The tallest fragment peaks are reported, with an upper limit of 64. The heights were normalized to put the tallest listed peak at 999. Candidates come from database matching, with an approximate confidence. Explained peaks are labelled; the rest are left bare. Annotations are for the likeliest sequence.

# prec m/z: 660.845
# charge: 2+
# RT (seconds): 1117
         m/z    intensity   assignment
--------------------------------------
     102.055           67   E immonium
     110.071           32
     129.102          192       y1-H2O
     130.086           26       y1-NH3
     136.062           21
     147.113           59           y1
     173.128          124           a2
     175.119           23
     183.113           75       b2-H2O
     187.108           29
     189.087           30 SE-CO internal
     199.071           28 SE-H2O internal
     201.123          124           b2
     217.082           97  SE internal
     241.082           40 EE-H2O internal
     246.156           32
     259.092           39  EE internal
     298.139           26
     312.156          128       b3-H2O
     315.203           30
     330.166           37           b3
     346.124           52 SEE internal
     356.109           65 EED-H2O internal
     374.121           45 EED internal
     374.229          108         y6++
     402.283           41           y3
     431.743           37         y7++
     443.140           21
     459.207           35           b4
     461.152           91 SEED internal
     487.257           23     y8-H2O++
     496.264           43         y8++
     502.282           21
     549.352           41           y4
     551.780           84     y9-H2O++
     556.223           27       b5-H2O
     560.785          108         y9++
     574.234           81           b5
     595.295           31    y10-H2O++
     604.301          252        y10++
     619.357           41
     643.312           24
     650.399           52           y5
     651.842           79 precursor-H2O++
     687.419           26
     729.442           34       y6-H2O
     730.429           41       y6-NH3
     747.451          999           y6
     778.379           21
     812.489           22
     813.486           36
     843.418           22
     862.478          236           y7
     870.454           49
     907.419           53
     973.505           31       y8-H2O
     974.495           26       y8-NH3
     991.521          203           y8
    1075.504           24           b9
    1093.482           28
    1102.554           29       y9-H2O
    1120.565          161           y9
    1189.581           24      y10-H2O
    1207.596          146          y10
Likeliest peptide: LSEEDPTFRVK
Confidence in the match: very strong
Modifications: none | Formula: C58H93N15O20 | Calculated mass: 1319.6721 Da | Matched intensity: 89% | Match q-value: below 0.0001 | Source protein: Elongation factor G (fusA, B2UMU2) | Protein positions: 453-463 | Taxon: Akkermansia muciniphila | Measured neutral mass: 1319.675 Da

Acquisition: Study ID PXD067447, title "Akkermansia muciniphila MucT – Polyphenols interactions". The specimen is from Akkermansia muciniphila ATCC BAA-835. The sample: strain: MucT (ATCC BAA-835); material: cells; medium: basal medium; treatment: vehicle control; time: 21 h. The proteins were cleaved with trypsin. Acquisition: HCD on Orbitrap Exploris 480.